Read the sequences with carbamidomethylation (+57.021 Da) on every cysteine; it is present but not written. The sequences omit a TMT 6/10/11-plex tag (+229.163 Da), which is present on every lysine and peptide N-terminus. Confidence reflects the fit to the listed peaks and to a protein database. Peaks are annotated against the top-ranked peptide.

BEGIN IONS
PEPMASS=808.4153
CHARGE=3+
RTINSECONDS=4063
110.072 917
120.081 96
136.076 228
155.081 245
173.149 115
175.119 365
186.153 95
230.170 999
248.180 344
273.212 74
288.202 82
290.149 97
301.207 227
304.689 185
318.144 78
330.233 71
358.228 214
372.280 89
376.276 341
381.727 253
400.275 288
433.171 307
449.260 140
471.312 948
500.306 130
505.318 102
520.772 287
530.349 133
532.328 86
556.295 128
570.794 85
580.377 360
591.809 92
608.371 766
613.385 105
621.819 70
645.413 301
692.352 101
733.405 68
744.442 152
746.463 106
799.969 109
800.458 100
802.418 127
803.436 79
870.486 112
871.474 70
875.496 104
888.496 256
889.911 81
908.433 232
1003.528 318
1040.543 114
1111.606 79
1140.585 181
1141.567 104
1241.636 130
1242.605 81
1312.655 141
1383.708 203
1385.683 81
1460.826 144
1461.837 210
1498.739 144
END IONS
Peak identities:
y1: 175.119
y2: 288.202
y4: 532.328
y5: 645.413
y7: 888.496
y8: 1003.528
y9: 1140.585
y9++: 570.794
y10: 1241.636
y11: 1312.655
y12: 1383.708
y12++: 692.352
y13: 1498.739
y16++: 908.433
b1: 301.207
b2: 400.275
b3: 471.312
b4: 608.371
b4++: 304.689
b6++: 381.727
b8: 1040.543
b8++: 520.772
b9++: 556.295
b10++: 591.809
b15++: 889.911
y7-H2O: 870.486
y7-NH3: 871.474
b6-H2O: 744.442
a1: 273.212
a2: 372.280
a4: 580.377
precursor-H2O+++: 802.418
int PG: 155.081
int PGY: 318.144
int PGYN(deam): 433.171
imm(H): 110.072
imm(Y): 136.076
cleaved tag: 230.170
Suggested sequence: AVAHPGYN(deam)AATHDQDIMLLR, 0.99
Formula: C103[13C]4H168N29[15N]O32S; Error: -1.1 ppm; Cleavages seen: 16 of 19

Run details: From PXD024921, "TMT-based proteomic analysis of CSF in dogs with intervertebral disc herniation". The sample was prepared from Canis lupus familiaris. Digestion was done with trypsin. Instrument for these spectra: Q Exactive Plus.